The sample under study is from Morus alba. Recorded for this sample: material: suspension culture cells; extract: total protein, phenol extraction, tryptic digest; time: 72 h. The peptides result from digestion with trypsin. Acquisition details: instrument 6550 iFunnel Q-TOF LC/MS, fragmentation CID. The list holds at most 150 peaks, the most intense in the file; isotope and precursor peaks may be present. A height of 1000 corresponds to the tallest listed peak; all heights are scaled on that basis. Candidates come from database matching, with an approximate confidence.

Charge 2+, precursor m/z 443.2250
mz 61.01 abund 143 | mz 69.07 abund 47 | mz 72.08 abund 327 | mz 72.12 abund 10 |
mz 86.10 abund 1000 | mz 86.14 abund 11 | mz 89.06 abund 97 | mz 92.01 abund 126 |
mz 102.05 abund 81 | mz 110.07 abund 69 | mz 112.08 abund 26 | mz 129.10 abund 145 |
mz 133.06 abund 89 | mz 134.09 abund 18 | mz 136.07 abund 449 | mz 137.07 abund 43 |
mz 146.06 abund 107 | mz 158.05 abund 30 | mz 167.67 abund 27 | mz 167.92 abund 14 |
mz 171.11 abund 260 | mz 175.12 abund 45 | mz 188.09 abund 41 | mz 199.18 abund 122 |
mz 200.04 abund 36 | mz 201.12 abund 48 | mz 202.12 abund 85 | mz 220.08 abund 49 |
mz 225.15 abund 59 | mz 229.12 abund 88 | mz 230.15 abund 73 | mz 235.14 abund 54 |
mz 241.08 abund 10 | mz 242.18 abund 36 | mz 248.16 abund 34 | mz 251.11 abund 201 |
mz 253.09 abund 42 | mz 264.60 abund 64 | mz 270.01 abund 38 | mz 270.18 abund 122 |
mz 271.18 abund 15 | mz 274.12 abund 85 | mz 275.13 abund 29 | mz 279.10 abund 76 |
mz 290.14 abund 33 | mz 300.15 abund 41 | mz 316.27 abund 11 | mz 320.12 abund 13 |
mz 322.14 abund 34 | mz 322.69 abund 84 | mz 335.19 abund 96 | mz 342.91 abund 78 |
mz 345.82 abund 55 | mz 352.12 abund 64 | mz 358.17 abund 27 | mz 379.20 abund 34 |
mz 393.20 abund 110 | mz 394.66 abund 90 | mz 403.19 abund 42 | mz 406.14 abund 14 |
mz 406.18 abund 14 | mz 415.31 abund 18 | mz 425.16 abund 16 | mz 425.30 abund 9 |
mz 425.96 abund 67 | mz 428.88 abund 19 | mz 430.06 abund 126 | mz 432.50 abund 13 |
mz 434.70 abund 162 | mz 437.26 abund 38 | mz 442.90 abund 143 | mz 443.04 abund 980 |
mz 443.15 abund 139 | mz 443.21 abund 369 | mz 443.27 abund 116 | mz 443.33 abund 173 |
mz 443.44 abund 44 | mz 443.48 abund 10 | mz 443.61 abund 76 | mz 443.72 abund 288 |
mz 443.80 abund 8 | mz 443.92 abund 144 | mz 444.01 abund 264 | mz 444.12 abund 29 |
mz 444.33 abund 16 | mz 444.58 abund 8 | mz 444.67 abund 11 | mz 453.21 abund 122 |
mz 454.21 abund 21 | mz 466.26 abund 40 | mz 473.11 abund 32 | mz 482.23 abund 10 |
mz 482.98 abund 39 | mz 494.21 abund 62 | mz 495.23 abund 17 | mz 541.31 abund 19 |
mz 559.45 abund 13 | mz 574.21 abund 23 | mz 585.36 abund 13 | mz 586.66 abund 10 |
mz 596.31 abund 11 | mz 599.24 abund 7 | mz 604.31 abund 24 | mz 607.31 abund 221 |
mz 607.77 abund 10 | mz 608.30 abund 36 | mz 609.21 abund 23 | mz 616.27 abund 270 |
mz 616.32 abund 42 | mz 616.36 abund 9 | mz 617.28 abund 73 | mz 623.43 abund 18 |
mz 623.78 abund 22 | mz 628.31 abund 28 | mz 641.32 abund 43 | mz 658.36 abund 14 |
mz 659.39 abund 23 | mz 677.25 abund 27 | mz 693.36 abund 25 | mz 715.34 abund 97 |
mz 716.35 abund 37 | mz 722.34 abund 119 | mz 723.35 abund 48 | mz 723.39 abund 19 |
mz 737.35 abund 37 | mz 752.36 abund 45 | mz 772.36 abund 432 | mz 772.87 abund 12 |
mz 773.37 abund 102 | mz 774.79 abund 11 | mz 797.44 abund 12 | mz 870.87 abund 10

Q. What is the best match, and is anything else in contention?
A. IGVYYDR
Confidence: 0.99

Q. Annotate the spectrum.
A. 86.10 imm(L/I), 136.07 imm(Y), 772.36 y6, 72.08 imm(V), 616.27 y4, 171.11 b2, 270.18 b3, 453.21 y3, 715.34 y5, 279.10 YD internal, 175.12 y1, 716.35 y5 isotope, 290.14 y2, 358.17 y5++, 454.21 y3 isotope, 596.31 b5, 599.24 y4-NH3

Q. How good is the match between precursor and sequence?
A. Calc. m/z 443.2269, error -4.3 ppm.

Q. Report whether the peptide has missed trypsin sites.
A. Count: 0.